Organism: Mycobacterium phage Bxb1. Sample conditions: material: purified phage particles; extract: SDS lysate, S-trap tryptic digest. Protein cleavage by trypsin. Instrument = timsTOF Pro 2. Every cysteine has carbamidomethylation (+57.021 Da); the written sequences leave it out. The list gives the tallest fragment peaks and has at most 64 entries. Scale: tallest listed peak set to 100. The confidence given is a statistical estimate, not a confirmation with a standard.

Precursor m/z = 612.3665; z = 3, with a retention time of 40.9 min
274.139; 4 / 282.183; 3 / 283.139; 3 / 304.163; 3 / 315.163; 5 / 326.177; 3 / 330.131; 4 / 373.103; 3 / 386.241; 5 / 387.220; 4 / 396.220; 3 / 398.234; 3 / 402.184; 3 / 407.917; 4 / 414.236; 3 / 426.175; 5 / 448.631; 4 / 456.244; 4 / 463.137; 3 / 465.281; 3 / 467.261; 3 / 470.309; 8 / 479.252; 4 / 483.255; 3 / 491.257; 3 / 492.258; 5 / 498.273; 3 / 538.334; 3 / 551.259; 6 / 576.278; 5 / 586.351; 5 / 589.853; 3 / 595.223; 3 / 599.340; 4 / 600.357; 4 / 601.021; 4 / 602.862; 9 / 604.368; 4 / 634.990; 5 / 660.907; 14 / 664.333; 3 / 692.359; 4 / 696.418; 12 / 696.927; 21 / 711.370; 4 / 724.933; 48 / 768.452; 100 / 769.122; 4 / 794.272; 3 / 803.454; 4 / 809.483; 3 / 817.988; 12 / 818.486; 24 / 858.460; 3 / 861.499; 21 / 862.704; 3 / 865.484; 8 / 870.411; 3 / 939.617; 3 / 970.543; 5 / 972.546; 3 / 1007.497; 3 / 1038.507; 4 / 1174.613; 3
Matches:
  LSVSGAVPGQIATLRLPR (0.90)
Chemical formula: C81H143N25O23
Theoretical neutral mass: 1834.0789 Da
Protein match: Minor tail protein (23, Q9B098)
Protein positions: 659-676
Organism: Mycobacterium phage
Neutral mass: 1834.078 Da
Order not fixed by the main ion series: V7-Q10, I11-R18
Annotation:
274.139; 4 (SVS internal) / 282.183; 3 (b_3-H2O) / 283.139; 3 (PGQ internal) / 304.163; 3 (n/a) / 315.163; 5 (VSGA internal) / 326.177; 3 (n/a) / 330.131; 4 (n/a) / 373.103; 3 (n/a) / 386.241; 5 (n/a) / 387.220; 4 (b_4) / 396.220; 3 (PGQI internal) / 398.234; 3 (n/a) / 402.184; 3 (n/a) / 407.917; 4 (n/a) / 414.236; 3 (QIAT internal) / 426.175; 5 (n/a) / 448.631; 4 (n/a) / 456.244; 4 (n/a) / 463.137; 3 (n/a) / 465.281; 3 (n/a) / 467.261; 3 (PGQIA internal) / 470.309; 8 (y_8++) / 479.252; 4 (n/a) / 483.255; 3 (n/a) / 491.257; 3 (n/a) / 492.258; 5 (n/a) / 498.273; 3 (n/a) / 538.334; 3 (n/a) / 551.259; 6 (n/a) / 576.278; 5 (n/a) / 586.351; 5 (n/a) / 589.853; 3 (n/a) / 595.223; 3 (n/a) / 599.340; 4 (n/a) / 600.357; 4 (n/a) / 601.021; 4 (n/a) / 602.862; 9 (y_11-NH3++) / 604.368; 4 (n/a) / 634.990; 5 (n/a) / 660.907; 14 (y_12++) / 664.333; 3 (n/a) / 692.359; 4 (n/a) / 696.418; 12 (y_13++) / 696.927; 21 (n/a) / 711.370; 4 (n/a) / 724.933; 48 (y_14++) / 768.452; 100 (y_15++) / 769.122; 4 (n/a) / 794.272; 3 (n/a) / 803.454; 4 (n/a) / 809.483; 3 (y_7-NH3) / 817.988; 12 (y_16++) / 818.486; 24 (n/a) / 858.460; 3 (n/a) / 861.499; 21 (y_17++) / 862.704; 3 (n/a) / 865.484; 8 (n/a) / 870.411; 3 (n/a) / 939.617; 3 (y_8) / 970.543; 5 (n/a) / 972.546; 3 (n/a) / 1007.497; 3 (n/a) / 1038.507; 4 (n/a) / 1174.613; 3 (n/a)